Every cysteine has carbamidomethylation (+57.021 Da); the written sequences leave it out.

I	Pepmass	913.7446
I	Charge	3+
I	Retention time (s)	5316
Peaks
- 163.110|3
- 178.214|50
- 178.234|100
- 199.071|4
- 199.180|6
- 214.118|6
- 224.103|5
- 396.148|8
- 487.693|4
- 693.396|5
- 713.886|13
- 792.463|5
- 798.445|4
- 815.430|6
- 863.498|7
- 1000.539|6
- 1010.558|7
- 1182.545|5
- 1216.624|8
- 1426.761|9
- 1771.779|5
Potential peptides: {"ESAGSFCNEESDPISEHAVVSNFVK": "fairly confident"}
Chemical formula: C116H175N31O44S
Calculated mass: 2738.2130 Da
Precursor mass error: -0.4 ppm
Bond coverage: 6 of 24
Observed mass: 2738.212 Da
Fragment annotation: 199.071 is b2-H2O; 693.396 is y6; 713.886 is y13++; 792.463 is y7; 863.498 is y8; 1000.539 is y9; 1216.624 is y11; 1426.761 is y13

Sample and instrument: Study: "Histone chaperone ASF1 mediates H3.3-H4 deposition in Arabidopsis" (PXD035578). This one is from Arabidopsis thaliana. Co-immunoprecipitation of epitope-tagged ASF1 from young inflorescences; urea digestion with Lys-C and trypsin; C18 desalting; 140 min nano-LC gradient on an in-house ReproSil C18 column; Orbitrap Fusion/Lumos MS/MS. The sample: strain: Col-0; method: IP-MS, 140 min gradient, Orbitrap. Digestion protease: trypsin. Fragmentation = HCD.